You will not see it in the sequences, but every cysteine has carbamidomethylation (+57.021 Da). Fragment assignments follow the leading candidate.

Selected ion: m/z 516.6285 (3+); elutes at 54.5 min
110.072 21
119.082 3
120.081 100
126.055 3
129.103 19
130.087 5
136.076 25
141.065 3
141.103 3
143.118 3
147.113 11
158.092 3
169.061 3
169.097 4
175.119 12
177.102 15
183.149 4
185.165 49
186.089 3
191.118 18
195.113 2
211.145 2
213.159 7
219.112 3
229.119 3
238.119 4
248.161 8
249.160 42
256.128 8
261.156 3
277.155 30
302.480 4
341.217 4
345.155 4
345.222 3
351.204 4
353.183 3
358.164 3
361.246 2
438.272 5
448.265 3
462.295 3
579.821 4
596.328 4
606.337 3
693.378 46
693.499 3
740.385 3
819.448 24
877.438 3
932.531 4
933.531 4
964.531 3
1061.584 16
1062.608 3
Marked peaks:
m/z 175.119: y1
m/z 345.222: y3
m/z 596.328: y6
m/z 693.378: y7
m/z 964.531: y10
m/z 1061.584: y11
m/z 579.821: y12(2+)
m/z 277.155: b2
m/z 158.092: y1-17
m/z 249.160: a2
m/z 238.119: internal PAS-18
m/z 256.128: internal PAS
m/z 353.183: internal PPAS
m/z 110.072: imm. H
m/z 136.076: imm. Y
Hits:
1. IYLPPASIPGGHGLR (99%)
Modified residues: none | Molecular formula: C72H114N20O18 | Monoisotopic mass: 1546.8620 Da | Matched intensity: 38% | Cleavages seen: 8 of 14 | Residues whose order the peaks leave open: I1-Y2, A6-I8, G10-H12, G13-L14
Probable second peptide in the scan: VLDELTLTK, charge 2, m/z 516.30; its peaks: y1 147.113, b2 213.159, y2 248.161, y3 361.246, y4 462.295, y7 819.448, y8 932.531

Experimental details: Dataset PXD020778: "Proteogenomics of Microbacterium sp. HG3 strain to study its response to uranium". The sample originates from Microbacterium sp. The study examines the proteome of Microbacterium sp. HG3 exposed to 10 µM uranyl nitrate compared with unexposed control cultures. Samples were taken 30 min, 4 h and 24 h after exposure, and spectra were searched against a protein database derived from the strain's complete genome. Recorded for this sample: strain: HG3. Peptides were produced with trypsin as the protease. Acquisition instrument: Q Exactive HF.